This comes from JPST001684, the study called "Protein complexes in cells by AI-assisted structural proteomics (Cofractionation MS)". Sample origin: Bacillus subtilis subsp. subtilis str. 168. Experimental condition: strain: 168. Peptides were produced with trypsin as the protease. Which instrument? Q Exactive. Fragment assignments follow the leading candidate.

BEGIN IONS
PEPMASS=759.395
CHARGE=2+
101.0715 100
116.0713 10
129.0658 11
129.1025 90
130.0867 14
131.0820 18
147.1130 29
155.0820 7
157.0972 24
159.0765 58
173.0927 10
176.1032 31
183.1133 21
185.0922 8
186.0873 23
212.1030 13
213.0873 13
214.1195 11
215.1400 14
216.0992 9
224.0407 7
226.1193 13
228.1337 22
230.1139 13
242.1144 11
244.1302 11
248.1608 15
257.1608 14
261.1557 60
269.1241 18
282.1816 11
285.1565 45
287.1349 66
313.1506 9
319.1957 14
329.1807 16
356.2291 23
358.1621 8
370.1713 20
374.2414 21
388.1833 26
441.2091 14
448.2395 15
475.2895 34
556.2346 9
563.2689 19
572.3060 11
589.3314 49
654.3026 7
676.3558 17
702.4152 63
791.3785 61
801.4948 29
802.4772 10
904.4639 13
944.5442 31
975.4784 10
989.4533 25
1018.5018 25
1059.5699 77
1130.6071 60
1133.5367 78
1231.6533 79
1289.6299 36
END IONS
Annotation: 101.07 (imm. Q), 129.10 (y1-H2O), 130.09 (y1-NH3), 131.08 (a2), 147.11 (y1), 155.08 (TA-H2O internal), 159.08 (b2), 173.09 (TA internal), 186.09 (GQ internal), 212.10 (QT-H2O internal), 215.14 (TL internal), 216.10 (NT internal), 228.13 (LN internal), 230.11 (QT internal), 244.13 (y2-NH3), 261.16 (y2), 269.12 (b3-H2O), 287.13 (b3), 329.18 (LNT internal), 356.23 (y3-H2O), 358.16 (DE[+14.0157]V internal), 370.17 (b4-H2O), 374.24 (y3), 388.18 (b4), 441.21 (b5-H2O), 475.29 (y4), 556.23 (b6-H2O), 572.31 (y5-NH3), 589.33 (y5), 702.42 (y6), 944.54 (y8), 1059.57 (y9), 1130.61 (y10), 1231.65 (y11)
Candidate peptides:
- TGQTADE[+14.0157]VLNTLNK (confidence 0.90)
Mods: methylation on E7; Chemical formula: C63H108N18O25; Calculated mass: 1516.7733 Da; Matched intensity: 64%; From protein: Acetate kinase (ackA, P37877); Position in protein: 255-268; Order taken from the database: T1-G2, E7-V8